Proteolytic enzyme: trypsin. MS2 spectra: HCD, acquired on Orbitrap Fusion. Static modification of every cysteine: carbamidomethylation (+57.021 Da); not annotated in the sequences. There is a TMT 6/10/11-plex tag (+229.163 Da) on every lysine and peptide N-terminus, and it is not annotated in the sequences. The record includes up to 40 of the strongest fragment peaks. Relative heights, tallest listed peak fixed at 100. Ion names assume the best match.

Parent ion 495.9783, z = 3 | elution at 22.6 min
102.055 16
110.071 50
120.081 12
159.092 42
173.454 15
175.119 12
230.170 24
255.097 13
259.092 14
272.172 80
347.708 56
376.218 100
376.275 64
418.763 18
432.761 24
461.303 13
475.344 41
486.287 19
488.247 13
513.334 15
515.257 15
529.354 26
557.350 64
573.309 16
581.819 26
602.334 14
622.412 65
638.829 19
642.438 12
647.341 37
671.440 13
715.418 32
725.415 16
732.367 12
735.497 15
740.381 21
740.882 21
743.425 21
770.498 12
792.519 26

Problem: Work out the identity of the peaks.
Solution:
m/z 102.055: immonium E
m/z 110.071: immonium H
m/z 120.081: immonium F
m/z 230.170: whole tag
m/z 347.708: b4++
m/z 376.218: b5++
m/z 376.275: y1
m/z 432.761: b6++
m/z 475.344: y2
m/z 529.354: a3
m/z 557.350: b3
m/z 622.412: y3
m/z 735.497: y4
m/z 792.519: y5

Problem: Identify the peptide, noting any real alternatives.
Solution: VVEHGLFVK [0.99]

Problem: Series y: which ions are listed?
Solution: y1, y2, y3, y4 and y5.